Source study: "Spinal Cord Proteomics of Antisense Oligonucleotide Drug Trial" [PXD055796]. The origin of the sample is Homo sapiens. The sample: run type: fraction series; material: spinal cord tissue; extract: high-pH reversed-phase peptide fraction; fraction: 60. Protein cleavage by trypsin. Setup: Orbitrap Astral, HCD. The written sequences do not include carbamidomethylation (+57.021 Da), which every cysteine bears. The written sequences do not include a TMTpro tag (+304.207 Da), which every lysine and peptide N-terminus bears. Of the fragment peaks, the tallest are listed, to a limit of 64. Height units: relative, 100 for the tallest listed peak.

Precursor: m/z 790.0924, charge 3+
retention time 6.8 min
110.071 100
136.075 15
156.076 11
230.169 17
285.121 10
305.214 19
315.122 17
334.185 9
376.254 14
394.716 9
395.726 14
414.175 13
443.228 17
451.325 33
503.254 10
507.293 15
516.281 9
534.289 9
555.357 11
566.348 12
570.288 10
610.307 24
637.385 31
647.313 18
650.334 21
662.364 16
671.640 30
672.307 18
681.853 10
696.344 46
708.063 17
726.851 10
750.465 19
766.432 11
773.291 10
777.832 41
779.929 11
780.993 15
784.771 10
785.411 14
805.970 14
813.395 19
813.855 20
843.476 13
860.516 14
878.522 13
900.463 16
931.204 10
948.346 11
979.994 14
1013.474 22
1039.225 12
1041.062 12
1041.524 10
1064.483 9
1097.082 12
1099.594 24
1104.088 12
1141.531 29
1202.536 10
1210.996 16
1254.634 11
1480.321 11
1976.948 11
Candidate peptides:
- SEEYAEQLHVQLADK - secure, 99%
Mods: only the fixed ones; Precursor mass error: -0.6 ppm; Intensity explained: 37%; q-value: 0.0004; Source protein: Outer dense fiber protein 2 (ODF2, Q5BJF6); Neutral mass: 2367.255 Da; Order not fixed by the main ion series: S1-E3, A5-E6
Annotated peaks:
mz,ion
110.071,immonium H
696.344,b9++
451.325,y1+
637.385,y3+
1141.531,b7+
1013.474,b6+
650.334,b3+
813.395,b4+
305.214,intact tag
750.465,y4+
136.075,immonium Y
860.516,y5-H2O+
878.522,y5+
566.348,y2+
1254.634,b8+